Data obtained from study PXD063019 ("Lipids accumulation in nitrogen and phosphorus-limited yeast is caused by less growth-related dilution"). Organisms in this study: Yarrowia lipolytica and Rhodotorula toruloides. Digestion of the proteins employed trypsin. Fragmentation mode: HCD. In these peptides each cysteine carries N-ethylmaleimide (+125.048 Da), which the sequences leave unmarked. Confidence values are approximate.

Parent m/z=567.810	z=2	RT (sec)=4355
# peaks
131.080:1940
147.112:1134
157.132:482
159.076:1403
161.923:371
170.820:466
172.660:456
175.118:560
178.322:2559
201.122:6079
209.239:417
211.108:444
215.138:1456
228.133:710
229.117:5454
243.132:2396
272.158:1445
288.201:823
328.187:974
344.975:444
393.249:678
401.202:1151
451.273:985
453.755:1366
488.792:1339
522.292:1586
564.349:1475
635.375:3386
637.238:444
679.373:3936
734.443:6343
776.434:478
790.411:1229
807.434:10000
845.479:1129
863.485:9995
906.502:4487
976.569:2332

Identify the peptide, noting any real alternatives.
DLVQDLYLR
Certainty: 0.99

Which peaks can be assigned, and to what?
m/z 175.118: y1
m/z 201.122: a2
m/z 211.108: b2-H2O
m/z 228.133: int. VQ
m/z 229.117: b2
m/z 288.201: y2
m/z 328.187: b3
m/z 451.273: y3
m/z 453.755: y7++
m/z 564.349: y4
m/z 679.373: y5
m/z 790.411: y6-NH3
m/z 807.434: y6
m/z 906.502: y7
Probable second peptide in the scan: SAIEVIEFVK/2 at m/z 567.82, with y1 147.112, b2 159.076, b3 272.158, y3 393.249, b4 401.202, y4 522.292, y5 635.375, y6 734.443, y7 863.485, y8 976.569